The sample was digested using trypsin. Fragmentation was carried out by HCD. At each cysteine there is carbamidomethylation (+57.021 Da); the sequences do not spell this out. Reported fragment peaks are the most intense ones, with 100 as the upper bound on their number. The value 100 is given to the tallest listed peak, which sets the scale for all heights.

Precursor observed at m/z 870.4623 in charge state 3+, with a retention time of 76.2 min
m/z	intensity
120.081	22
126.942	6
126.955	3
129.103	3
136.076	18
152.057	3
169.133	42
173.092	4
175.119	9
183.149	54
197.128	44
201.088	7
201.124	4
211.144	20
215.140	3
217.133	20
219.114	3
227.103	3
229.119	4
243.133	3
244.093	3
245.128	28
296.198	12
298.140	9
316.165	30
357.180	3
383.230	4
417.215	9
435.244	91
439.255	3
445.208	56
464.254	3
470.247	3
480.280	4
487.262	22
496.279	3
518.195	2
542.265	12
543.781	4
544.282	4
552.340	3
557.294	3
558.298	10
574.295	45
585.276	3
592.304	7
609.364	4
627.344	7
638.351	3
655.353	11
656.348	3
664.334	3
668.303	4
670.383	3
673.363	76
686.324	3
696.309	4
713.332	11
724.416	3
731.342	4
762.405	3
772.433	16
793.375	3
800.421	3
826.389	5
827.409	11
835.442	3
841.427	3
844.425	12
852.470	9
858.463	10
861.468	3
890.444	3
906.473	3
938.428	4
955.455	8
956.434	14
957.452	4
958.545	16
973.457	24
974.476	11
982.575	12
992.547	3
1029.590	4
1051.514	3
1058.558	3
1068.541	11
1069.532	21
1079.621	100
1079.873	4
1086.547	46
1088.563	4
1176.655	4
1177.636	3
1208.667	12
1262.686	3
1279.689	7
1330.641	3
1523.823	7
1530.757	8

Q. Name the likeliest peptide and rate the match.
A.
  EAYNGPVIEIPFAEPIPVVSPSQR (secure, 99%)

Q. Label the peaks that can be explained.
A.
120.08 → Imm-F
136.08 → Imm-Y
169.13 → internal-PV-CO
173.09 → a2
175.12 → y1
183.15 → internal-IP-CO
197.13 → internal-PV
201.09 → b2
211.14 → internal-IP
215.14 → internal-IE-CO
217.13 → internal-PF-CO
219.11 → internal-FA
227.10 → internal-EP
243.13 → internal-IE
245.13 → internal-PF
296.20 → internal-PVV
298.14 → internal-AEP
316.17 → internal-PFA
383.23 → internal-PVVS
435.24 → y8++
439.26 → internal-PVIE
445.21 → internal-PFAE
480.28 → internal-PVVSP
487.26 → y4
518.20 → b5-NH3
542.27 → internal-PFAEP
552.34 → internal-PVIEI
574.30 → y5
655.35 → y6-H2O
673.36 → y6
713.33 → b7-H2O
731.34 → b7
762.41 → y14++
772.43 → y7
844.43 → b8
852.47 → y8-NH3
955.46 → b9-H2O
956.43 → b9-NH3
973.46 → b9
982.58 → y9
1058.56 → a10
1068.54 → b10-H2O
1069.53 → b10-NH3
1079.62 → y10
1086.55 → b10
1208.67 → y11
1262.69 → y12-NH3
1279.69 → y12
1523.82 → y14
1530.76 → b14

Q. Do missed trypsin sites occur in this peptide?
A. Missed sites: 0.

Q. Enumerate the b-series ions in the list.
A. b2, b7, b8, b9, b10 and b14.

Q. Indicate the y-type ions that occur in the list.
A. y1, y4, y5, y6, y7, y8, y9, y10, y11, y12 and y14.

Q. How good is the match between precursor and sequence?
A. Expected m/z 870.4585; deviation +4.4 ppm.